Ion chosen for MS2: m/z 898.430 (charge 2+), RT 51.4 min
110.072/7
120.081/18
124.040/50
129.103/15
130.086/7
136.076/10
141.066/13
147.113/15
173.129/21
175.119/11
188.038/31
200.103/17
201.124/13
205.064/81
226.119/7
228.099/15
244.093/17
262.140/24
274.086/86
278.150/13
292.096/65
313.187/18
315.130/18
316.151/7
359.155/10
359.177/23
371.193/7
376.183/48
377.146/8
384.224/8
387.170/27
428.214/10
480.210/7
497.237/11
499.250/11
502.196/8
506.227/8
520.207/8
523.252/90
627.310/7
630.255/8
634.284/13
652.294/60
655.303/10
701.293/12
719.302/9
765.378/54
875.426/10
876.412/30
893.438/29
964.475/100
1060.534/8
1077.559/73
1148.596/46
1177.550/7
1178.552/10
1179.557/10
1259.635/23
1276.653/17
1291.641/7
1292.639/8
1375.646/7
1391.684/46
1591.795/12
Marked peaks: 147.113 y1, 262.140 y2, 376.183 y3, 523.252 y4, 652.294 y5, 765.378 y6, 893.438 y7, 964.475 y8, 1077.559 y9, 1148.596 y10, 1276.653 y11, 1391.684 y12, 1591.795 y14, 205.064 b2, 292.096 b3, 520.207 b5, 719.302 b7, 129.103 y1-H2O, 130.086 y1-NH3, 359.155 y3-NH3, 506.227 y4-NH3, 634.284 y5-H2O, 875.426 y7-H2O, 876.412 y7-NH3, 1060.534 y9-NH3, 1259.635 y11-NH3, 141.066 b2-CH4SO, 228.099 b3-CH4SO, 274.086 b3-H2O, 387.170 b4-H2O, 502.196 b5-H2O, 630.255 b6-H2O, 655.303 b7-CH4SO, 701.293 b7-H2O, 173.129 int. SI-CO, 200.103 int. QA, 201.124 int. SI, 244.093 int. DQ, 313.187 int. QAL, 315.130 int. DQA, 316.151 int. SID, 371.193 int. QLE, 377.146 int. FND, 384.224 int. QALA, 428.214 int. IDQA, 120.081 Imm-F
Match: GM(ox)SIDQALAQLEFNDK
Reliability: 99%
Other contenders: none in contention
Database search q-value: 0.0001
Protein: Large ribosomal subunit protein uL22m (MRPL22, Q9NWU5)

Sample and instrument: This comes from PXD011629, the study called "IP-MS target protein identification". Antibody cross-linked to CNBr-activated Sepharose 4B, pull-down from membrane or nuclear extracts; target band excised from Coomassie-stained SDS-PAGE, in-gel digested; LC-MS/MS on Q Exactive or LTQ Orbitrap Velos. Sample details: material: SDS-PAGE gel band of immunoprecipitate; treatment: immunoprecipitation with monoclonal antibody; extract: antibody pull-down, in-gel digest. Proteins were cut into peptides with trypsin. Fragmentation = HCD.